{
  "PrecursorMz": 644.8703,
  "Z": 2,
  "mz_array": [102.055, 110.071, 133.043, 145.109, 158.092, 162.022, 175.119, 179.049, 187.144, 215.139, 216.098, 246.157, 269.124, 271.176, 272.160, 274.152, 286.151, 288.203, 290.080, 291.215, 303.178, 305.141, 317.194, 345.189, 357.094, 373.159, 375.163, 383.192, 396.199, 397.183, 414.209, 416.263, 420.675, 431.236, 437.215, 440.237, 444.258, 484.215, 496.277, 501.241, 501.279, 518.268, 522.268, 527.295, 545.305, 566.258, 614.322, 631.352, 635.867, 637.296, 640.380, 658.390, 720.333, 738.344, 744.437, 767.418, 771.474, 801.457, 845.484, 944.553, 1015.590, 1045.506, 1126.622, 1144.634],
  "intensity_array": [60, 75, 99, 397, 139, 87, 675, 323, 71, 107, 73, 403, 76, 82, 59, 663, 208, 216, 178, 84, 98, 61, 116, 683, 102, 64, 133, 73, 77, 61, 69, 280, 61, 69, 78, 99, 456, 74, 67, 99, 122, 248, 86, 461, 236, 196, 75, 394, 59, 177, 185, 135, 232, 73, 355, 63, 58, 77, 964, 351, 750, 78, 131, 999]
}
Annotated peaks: 102.06 -> imm E; 145.11 -> tag ion; 158.09 -> y1-17; 175.12 -> y1; 187.14 -> internal TI-28; 215.14 -> internal TI; 216.10 -> internal SQ; 246.16 -> a1; 272.16 -> internal AVT; 274.15 -> b1; 286.15 -> y2-17; 303.18 -> y2; 317.19 -> a2; 345.19 -> b2; 414.21 -> y3-17; 416.26 -> a3; 431.24 -> y3; 444.26 -> b3; 501.24 -> y4-17; 518.27 -> y4; 527.30 -> b4-18; 545.31 -> b4; 614.32 -> y5-17; 631.35 -> y5; 635.87 -> parent-18^2; 640.38 -> b5-18; 658.39 -> b5; 744.44 -> y6; 771.47 -> b6; 845.48 -> y7; 944.55 -> y8; 1015.59 -> y9
Likeliest peptide: [+144.1021]-EAVTILSQQR (0.99)
Formula: C52[13C]3H97N16[15N]O18 | Matched intensity: 67% | Neutral mass: 1287.726 Da | Stretches of unproven order: none

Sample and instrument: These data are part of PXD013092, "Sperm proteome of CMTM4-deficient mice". Taxon: Mus musculus. Experimental condition: material: sperm; itraq mix: Cmtm4 knockout and wild type. Proteins were cut into peptides with trypsin. The mass spectrometer used for acquisition was Q Exactive.